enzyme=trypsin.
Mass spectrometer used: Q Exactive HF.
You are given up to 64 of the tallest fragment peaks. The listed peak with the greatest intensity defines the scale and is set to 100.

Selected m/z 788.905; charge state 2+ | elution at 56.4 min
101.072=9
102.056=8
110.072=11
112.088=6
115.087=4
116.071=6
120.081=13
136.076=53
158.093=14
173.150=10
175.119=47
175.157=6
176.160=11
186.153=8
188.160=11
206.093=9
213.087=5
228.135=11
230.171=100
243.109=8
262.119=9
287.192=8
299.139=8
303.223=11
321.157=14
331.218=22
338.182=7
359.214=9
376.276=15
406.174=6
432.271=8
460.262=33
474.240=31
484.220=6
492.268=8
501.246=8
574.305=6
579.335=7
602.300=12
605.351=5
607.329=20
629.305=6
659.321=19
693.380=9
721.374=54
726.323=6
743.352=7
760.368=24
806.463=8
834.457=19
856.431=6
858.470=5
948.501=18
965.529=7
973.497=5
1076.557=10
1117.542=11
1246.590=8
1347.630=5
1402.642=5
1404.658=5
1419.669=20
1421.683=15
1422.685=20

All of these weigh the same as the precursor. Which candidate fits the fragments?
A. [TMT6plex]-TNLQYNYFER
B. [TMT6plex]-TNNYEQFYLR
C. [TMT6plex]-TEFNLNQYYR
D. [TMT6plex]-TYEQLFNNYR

C

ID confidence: confident
Assigned peaks: imm(Q) 101.07; imm(E) 102.06; imm(R-NH3) 112.09; imm(F) 120.08; imm(Y) 136.08; y1-NH3+ 158.09; y1+ 175.12; internal NL 228.14; whole tag 230.17; internal NQ 243.11; internal FN 262.12; a1+ 303.22; y2-NH3+ 321.16; b1+ 331.22; y2+ 338.18; internal NQY 406.17; a2+ 432.27; b2+ 460.26; y3-NH3+ 484.22; y3+ 501.25; a3+ 579.34; b3+ 607.33; y4+ 629.31; a4+ 693.38; b4+ 721.37; y5-NH3+ 726.32; y5+ 743.35; a5+ 806.46; b5+ 834.46; y6+ 856.43; b6+ 948.50; b7+ 1076.56; y8+ 1117.54; y9+ 1246.59